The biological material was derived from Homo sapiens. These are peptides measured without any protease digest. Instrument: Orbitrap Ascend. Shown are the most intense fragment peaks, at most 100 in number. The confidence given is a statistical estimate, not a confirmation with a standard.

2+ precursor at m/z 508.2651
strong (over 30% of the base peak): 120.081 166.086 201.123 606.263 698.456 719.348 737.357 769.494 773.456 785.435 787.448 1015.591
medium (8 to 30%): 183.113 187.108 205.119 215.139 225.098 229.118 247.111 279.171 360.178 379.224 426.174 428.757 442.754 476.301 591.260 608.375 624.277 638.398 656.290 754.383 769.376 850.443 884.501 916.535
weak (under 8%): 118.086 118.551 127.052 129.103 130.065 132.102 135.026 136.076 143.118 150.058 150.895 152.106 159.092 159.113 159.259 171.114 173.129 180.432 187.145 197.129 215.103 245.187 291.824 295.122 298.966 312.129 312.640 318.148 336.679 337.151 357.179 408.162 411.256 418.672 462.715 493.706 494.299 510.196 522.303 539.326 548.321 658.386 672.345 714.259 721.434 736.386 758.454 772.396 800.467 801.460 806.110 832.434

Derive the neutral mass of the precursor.
A neutral mass of 1014.516 Da follows from (m/z − 1.00728) × 2.

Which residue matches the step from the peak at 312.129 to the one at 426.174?
Here the gap is 114.045, a match for asparagine (N) with its residue mass of 114.043.

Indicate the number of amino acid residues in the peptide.
The peptide is 9 residues long.

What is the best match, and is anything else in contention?
SHSNPTILF [0.99]

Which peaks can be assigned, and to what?
y1	166.086
y2	279.171
b2	225.098
b3	312.129
b4	426.174
b6	624.277
b6++	312.640
b7	737.357
b8	850.443
b4-H2O	408.162
b6-H2O	606.263
b7-H2O	719.348
b7-H2O++	360.178
b8-H2O	832.434
Imm-F	120.081

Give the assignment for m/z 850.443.
The peak at m/z 850.443 is b8: the first 8 residues (SHSNPTIL), charge 1+.

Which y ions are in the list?
y1 and y2.